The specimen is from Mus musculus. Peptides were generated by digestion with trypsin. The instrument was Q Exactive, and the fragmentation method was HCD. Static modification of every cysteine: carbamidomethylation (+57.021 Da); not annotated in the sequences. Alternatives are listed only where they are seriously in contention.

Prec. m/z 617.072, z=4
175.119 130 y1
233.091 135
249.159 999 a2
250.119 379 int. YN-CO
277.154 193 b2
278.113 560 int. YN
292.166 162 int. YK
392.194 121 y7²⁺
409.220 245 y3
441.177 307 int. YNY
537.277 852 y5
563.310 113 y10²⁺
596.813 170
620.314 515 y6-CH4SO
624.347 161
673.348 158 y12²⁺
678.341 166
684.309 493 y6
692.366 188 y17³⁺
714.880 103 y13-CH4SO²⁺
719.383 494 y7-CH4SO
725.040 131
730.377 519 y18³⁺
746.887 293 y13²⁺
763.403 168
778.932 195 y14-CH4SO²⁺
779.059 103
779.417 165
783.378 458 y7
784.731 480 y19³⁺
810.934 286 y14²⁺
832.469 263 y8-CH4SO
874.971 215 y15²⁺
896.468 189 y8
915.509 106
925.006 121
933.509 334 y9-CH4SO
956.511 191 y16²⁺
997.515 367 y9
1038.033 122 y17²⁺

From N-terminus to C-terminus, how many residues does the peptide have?
20 residues long.

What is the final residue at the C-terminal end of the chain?
R, that is, arginine.

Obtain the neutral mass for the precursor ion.
2464.259 Da, obtained as 4 × (m/z − 1.00728).

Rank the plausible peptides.
IYNYYKKFGYKTIVM(ox)GASFR
Reliability: near certain

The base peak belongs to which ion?
The ion a2 gives the peak at m/z 249.159; it corresponds to the first 2 residues (IY), charge 1+, minus CO.

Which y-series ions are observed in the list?
y1, y3, y5, y6, y7, y8, y9, y10, y12, y13, y14, y15, y16, y17, y18 and y19.

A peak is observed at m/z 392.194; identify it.
m/z 392.194 is y7²⁺: the last 7 residues (VMGASFR), charge 2+.